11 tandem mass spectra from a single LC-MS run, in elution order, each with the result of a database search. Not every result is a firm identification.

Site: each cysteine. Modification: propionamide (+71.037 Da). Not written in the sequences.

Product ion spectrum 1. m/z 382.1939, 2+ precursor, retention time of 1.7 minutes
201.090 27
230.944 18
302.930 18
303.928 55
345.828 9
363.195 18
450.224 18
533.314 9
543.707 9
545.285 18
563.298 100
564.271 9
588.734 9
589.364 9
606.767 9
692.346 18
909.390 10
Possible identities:
- AELSESK (75%)
Interpreted peaks: {"363.20": "y3", "450.22": "y4", "563.30": "y5", "692.35": "y6", "201.09": "b2", "545.29": "y5-H2O"}

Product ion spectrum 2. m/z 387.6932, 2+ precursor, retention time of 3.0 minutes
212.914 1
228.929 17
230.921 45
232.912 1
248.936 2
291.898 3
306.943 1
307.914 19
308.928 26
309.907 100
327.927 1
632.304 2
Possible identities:
- AAAEGPMK (60%)
Interpreted peaks: {"632.30": "y6"}

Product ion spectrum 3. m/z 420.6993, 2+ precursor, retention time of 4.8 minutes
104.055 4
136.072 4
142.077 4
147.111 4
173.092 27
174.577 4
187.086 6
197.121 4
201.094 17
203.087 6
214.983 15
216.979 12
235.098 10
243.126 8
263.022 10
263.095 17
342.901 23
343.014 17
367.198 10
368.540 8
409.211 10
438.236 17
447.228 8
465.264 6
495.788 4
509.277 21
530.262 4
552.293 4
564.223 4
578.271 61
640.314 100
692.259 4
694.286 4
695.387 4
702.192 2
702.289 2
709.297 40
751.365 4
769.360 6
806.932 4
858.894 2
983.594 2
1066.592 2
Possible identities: no reliable match

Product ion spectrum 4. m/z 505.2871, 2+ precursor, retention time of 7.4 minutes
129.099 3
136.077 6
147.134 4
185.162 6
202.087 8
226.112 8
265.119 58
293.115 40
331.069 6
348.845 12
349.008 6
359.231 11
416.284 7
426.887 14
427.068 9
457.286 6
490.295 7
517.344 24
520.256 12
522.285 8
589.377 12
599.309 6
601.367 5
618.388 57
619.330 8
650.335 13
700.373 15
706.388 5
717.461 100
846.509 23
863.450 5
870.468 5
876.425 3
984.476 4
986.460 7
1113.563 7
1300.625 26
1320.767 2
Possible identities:
- YEVTTLRK (90%)
Error: -0.7 ppm
Explained intensity: 59%
Bonds covered: 5 of 7
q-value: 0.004
Interpreted peaks: {"517.34": "y4", "618.39": "y5", "717.46": "y6", "359.23": "y6++", "846.51": "y7", "293.12": "b2", "863.45": "b7", "601.37": "y5-NH3", "265.12": "a2", "136.08": "imm(Y)"}

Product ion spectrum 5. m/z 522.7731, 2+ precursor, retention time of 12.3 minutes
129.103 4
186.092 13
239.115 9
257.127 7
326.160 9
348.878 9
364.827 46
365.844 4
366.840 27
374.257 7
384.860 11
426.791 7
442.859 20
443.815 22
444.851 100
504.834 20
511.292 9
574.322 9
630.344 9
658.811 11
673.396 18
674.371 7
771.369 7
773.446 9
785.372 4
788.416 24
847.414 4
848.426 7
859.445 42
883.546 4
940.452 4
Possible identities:
- NAADVLNEAK (80%)
Interpreted peaks: {"574.32": "y5", "673.40": "y6", "788.42": "y7", "859.45": "y8", "257.13": "b3", "129.10": "y1-H2O", "239.12": "b3-H2O"}

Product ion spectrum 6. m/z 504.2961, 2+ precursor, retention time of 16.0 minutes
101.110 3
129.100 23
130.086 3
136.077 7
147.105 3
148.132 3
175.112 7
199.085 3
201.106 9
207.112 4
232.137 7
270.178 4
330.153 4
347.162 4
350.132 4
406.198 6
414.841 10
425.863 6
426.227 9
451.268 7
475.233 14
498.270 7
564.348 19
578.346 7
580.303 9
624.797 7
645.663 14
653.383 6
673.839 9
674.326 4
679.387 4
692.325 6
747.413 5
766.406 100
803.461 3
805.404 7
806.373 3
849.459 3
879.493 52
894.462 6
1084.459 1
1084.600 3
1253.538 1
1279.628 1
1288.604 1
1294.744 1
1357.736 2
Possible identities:
- KISDIIYR (95%)
Error: -3.5 ppm
Explained intensity: 48%
Bonds covered: 5 of 7
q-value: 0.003
Interpreted peaks: {"451.27": "y3", "564.35": "y4", "679.39": "y5", "766.41": "y6", "879.49": "y7", "426.23": "b4-H2O", "653.38": "b6-NH3", "136.08": "imm(Y)"}

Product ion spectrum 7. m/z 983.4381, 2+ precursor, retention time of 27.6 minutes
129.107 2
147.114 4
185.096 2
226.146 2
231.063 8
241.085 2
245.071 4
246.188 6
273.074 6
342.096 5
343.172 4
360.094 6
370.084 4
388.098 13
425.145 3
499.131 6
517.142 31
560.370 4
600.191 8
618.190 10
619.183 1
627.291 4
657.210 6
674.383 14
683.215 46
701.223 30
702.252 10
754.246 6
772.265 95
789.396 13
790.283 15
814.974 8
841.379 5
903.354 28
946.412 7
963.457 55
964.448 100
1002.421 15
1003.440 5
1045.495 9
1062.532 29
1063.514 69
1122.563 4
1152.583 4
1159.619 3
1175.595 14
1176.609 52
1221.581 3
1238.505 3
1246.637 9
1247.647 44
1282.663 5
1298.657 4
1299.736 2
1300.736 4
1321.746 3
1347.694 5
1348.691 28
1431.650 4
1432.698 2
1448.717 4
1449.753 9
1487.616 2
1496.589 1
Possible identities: none found

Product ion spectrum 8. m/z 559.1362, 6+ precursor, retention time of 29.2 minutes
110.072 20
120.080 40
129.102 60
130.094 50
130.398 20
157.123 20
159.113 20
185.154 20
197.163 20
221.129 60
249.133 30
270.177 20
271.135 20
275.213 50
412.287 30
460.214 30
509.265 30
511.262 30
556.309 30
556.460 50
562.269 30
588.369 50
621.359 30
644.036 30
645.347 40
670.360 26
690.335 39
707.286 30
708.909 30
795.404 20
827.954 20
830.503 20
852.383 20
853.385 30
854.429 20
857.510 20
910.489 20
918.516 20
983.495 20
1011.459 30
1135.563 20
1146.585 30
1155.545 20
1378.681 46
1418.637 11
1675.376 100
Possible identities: none found

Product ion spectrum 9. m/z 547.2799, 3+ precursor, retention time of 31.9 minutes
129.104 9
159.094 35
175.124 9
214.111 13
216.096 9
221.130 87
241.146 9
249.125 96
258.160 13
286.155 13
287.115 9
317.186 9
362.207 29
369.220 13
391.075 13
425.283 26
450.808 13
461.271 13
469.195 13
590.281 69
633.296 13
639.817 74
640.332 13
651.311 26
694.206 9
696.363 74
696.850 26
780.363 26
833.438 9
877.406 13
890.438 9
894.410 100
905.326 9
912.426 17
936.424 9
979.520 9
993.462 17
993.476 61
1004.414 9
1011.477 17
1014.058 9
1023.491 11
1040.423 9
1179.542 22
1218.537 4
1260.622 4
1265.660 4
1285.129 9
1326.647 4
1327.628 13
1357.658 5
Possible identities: no peptide assigned

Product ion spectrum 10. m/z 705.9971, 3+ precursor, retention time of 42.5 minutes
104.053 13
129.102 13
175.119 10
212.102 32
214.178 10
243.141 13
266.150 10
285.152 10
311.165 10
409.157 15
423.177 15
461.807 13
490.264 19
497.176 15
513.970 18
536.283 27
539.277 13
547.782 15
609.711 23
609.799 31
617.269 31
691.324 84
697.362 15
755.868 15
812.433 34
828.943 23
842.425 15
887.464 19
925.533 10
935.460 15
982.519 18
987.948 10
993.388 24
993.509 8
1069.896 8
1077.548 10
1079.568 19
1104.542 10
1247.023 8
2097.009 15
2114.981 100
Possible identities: no confident match

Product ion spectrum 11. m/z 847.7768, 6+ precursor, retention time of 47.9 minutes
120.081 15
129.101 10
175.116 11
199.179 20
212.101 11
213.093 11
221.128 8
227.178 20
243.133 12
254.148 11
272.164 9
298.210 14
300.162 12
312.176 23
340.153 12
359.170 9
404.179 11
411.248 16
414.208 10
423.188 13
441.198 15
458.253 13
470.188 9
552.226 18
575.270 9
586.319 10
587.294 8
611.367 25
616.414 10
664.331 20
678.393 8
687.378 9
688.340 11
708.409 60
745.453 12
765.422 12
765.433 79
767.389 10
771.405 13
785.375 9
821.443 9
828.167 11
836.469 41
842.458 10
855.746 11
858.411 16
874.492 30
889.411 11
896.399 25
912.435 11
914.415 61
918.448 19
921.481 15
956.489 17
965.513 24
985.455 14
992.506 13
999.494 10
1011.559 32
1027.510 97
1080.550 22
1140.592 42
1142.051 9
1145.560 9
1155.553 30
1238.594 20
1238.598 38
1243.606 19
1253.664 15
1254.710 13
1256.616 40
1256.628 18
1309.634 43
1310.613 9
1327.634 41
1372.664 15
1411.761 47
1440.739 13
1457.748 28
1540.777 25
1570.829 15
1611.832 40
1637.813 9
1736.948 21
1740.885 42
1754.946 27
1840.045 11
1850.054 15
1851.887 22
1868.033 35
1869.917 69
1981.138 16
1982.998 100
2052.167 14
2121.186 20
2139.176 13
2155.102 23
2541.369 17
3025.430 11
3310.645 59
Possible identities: not identified

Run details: The biological source of the sample is Dicentrarchus labrax. The study tests how high pressure processing (600 MPa, 25 °C, 5 min) affects the quality and shelf life of European sea bass fillets stored at 2 °C, compared with unprocessed control fillets. Label-free SWATH-MS proteomics was run on pooled myofibrillar and sarcoplasmic protein extracts from control and processed fillets after short-term and long-term storage. Myofibrillar (Tris/DTT/SDS) or sarcoplasmic (Tris) muscle extracts, acrylamide alkylation, short-GeLC in-gel trypsin digestion, C18 cleanup; nanoLC ChromXP C18 45 min gradient, TripleTOF 5600, IDA library of pooled mixture then SWATH per pool. Sample conditions: run type: pooled QC. For digestion, trypsin was used. Mass spectrometer: TripleTOF 5600.